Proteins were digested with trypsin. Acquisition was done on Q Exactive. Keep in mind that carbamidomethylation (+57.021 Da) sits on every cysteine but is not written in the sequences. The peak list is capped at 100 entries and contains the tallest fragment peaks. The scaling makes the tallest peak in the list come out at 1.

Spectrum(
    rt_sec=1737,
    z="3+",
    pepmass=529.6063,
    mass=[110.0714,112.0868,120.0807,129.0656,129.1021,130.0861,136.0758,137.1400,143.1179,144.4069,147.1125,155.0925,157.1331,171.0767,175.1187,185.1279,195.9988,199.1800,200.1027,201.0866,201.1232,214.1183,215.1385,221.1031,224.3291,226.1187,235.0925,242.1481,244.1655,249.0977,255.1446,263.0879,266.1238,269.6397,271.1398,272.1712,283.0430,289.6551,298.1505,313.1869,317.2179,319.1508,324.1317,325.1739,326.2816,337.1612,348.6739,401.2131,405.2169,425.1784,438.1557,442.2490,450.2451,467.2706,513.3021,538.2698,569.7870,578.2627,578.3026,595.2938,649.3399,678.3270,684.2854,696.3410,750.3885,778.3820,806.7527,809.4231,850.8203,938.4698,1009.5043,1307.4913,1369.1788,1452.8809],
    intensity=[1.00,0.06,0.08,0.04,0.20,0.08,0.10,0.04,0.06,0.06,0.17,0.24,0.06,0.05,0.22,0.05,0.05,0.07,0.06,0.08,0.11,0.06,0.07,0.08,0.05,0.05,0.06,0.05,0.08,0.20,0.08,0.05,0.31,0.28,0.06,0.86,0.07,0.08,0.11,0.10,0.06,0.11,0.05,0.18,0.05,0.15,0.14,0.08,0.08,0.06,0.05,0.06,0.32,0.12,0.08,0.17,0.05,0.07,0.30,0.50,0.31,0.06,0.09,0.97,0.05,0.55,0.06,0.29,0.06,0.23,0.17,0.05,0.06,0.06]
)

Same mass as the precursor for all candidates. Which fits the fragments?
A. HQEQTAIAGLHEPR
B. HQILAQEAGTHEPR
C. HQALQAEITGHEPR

Choose C, HQALQAEITGHEPR.

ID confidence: 99%
Explained peaks: immonium H (110.0714) | y6 (696.3410) | y2 (272.1712) | b7 (778.3820) | y5 (595.2938) | b4 (450.2451) | b2 (266.1238) | b6 (649.3399) | b5 (578.3026) | y7 (809.4231) | y4^2 (269.6397) | y8 (938.4698) | y1 (175.1187) | b2-NH3 (249.0977) | b6^2 (325.1739) | y4 (538.2698) | y9 (1009.5043) | b3 (337.1612) | y6^2 (348.6739) | y5^2 (298.1505) | b3-H2O (319.1508) | internal-QAL (313.1869) | y2-NH3 (255.1446) | internal-AE (201.0866) | b5^2 (289.6551) | y7^2 (405.2169) | y3 (401.2131) | internal-IT (215.1385) | y5-NH3 (578.2627) | immonium R-NH3 (112.0868) | internal-QA (200.1027) | internal-TGHE (425.1784) | y6-H2O (678.3270) | internal-AL-CO (157.1331) | internal-GHE (324.1317) | internal-AL (185.1279) | a7 (750.3885) | internal-LQ (242.1481)